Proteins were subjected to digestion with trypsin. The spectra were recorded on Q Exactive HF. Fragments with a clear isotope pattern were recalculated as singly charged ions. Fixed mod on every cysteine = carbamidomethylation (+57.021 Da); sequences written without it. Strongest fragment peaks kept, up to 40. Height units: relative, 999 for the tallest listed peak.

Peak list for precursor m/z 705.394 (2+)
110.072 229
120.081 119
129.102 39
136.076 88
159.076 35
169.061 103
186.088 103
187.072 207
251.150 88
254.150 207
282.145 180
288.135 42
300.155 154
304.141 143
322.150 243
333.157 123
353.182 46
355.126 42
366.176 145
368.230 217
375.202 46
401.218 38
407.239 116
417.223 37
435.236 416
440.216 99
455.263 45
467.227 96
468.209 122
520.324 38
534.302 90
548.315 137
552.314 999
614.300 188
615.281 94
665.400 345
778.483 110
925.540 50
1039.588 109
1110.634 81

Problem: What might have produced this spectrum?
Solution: EGIANFLLPSHLV
Reliability: confident, 99%

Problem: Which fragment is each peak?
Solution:
mz,ion
368.230,y3 +HLV
455.263,y4 +S
552.314,y5 +P
665.400,y6 +L
778.483,y7 +L
1039.588,y9 +NF
1110.634,y10 +A
187.072,b2 +EG
300.155,b3 +I
534.302,y5-H2O
169.061,b2-H2O
282.145,b3-H2O
353.182,b4-H2O
467.227,b5-H2O
468.209,b5-NH3
614.300,b6-H2O
615.281,b6-NH3
159.076,a2
186.088,int(AN)
251.150,int(HL)
304.141,int(PSH-H2O)
322.150,int(PSH)
333.157,int(ANF)
375.202,int(NFL)
435.236,int(LPSH)
110.072,imm. H
120.081,imm. F

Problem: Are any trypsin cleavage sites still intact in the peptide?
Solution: It has none.

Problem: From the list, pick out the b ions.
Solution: b2 and b3.

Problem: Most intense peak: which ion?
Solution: The m/z 552.314 peak is y5, meaning the last 5 residues (PSHLV), charge 1+.

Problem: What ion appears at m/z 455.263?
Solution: Peak at m/z 455.263, assigned y4: the last 4 residues (SHLV), charge 1+.